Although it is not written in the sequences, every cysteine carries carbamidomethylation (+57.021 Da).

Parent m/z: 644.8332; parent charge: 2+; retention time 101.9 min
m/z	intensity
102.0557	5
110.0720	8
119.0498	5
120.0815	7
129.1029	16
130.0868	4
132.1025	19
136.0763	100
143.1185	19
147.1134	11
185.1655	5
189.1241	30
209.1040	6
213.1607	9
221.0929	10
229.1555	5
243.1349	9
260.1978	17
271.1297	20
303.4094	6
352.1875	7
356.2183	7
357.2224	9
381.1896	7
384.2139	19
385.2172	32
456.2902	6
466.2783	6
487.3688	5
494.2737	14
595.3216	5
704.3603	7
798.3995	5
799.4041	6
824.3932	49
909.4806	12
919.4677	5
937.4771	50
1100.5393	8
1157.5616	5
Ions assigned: 132.1025: y1+, 189.1241: y2+, 352.1875: y3+, 381.1896: b4+, 494.2737: b5+, 595.3216: b6+, 824.3932: b9+, 937.4771: b10+, 1100.5393: b11+, 1157.5616: b12+, 919.4677: b10-H2O+, 129.1029: a2+, 466.2783: a5+, 909.4806: a10+, 221.0929: YG internal, 110.0720: H immonium, 136.0763: Y immonium
Sequences that fit:
* VGSHITGGDLYGL [very high]
Formula: C57H89N15O19 | Mass error: +4.6 ppm | Share of listed intensity explained: 61% | Cleavages seen: 7 of 12 | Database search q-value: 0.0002 | Protein: V-type proton ATPase catalytic subunit A isoform 2 (Vha68-2, Q27331) | Location: 140-152 | Species: Drosophila melanogaster | Residues whose order the peaks leave open: V1-H4, G7-D9

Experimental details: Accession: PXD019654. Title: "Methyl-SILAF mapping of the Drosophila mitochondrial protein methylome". The sample comes from Drosophila melanogaster. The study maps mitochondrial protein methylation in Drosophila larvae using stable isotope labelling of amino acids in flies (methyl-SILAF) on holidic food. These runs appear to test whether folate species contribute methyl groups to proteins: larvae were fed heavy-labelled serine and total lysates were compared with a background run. Digestion: trypsin. Fragmentation was done with HCD.